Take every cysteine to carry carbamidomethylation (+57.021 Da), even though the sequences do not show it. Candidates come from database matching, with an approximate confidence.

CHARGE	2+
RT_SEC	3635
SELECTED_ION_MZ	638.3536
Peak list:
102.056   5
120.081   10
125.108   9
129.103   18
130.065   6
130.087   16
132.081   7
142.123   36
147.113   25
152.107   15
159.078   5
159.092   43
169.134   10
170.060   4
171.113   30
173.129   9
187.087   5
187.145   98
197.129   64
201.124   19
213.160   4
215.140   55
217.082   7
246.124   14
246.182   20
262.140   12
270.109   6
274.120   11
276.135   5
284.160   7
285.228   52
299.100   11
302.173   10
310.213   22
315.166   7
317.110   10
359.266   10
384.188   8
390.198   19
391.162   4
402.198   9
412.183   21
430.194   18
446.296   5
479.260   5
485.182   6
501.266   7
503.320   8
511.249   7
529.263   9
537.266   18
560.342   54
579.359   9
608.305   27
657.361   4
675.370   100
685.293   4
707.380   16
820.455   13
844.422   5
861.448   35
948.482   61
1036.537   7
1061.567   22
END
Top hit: LTLSWN(+0.98)GGSLVK - 99%
Elemental formula: C58H94N14O18
Monoisotopic mass: 1274.6871 Da
Precursor mass error: +4.4 ppm
Explained intensity: 63%
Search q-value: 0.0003
Source protein: Lipoprotein (FUT82_14450, A0AAE6M8L7)
Residues: 104-115
Neutral mass: 1274.693 Da
Peak annotations: 129.103 (y1-H2O) | 130.087 (y1-NH3) | 147.113 (y1) | 159.092 (imm. W) | 173.129 (internal LS-CO) | 187.145 (a2) | 197.129 (b2-H2O) | 201.124 (internal LS) | 213.160 (internal LV) | 215.140 (b2) | 246.124 (internal SW-CO) | 246.182 (y2) | 274.120 (internal SW) | 284.160 (internal TLS-H2O) | 302.173 (internal TLS) | 310.213 (b3-H2O) | 315.166 (internal GGSL) | 317.110 (internal N(+0.98)GGS) | 359.266 (y3) | 446.296 (y4) | 503.320 (y5) | 560.342 (y6) | 657.361 (y7-H2O) | 675.370 (y7) | 844.422 (y8-NH3) | 861.448 (y8) | 948.482 (y9) | 1061.567 (y10)

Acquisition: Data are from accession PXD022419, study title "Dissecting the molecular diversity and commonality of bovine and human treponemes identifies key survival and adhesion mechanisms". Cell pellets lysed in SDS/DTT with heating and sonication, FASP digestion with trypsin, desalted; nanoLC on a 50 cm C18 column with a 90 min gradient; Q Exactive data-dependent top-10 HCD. Conditions of this sample: material: cell pellet. Enzyme used for proteolysis: trypsin. MS used: Q Exactive.